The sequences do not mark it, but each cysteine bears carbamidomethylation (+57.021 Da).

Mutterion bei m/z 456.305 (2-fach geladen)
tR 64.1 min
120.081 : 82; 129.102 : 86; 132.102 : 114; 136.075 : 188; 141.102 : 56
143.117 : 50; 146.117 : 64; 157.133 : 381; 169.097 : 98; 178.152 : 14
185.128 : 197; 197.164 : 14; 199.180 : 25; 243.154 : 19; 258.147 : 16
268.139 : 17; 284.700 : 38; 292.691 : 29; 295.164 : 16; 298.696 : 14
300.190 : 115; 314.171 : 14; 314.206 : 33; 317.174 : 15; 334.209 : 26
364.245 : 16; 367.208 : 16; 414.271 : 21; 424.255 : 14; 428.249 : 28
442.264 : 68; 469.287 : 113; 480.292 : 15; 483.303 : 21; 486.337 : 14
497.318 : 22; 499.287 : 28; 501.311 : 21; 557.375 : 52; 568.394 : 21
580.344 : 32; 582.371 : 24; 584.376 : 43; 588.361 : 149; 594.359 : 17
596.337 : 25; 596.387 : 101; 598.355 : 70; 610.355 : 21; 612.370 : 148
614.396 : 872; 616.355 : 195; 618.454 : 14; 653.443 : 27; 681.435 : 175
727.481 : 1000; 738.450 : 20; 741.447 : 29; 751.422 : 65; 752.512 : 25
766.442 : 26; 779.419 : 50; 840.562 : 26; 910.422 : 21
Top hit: ALLGARVVL
Probability correct: 0.99
PTMs: none
Share of listed intensity explained: 54%
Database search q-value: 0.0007
Protein: [F-actin]-monooxygenase MICAL1 (MICAL1, Q8TDZ2)
Location: 104-112
Measured neutral mass: 910.595 Da
Order taken from the database: none
Peak annotations: y7 727.481; y6 614.396; a2 157.133; b2 185.128; b7 681.435; y1 132.102; y5 557.375; a7 653.443; y8 840.562; b6 582.371; y7²⁺ 364.245; y4 486.337

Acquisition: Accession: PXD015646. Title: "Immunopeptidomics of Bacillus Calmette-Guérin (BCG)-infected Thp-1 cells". Recorded for this sample: organism: Homo sapiens infected with Mycobacterium bovis BCG; strain: THP-1; material: macrophage-like cells (PMA-differentiated); treatment: infection with BCG-GFP; extract: HLA class I-bound peptides (W6/32 immunoprecipitation); fraction: pooled odd HPLC fractions. There was no protease digestion in this experiment. For these measurements the instrument was Orbitrap Fusion Lumos.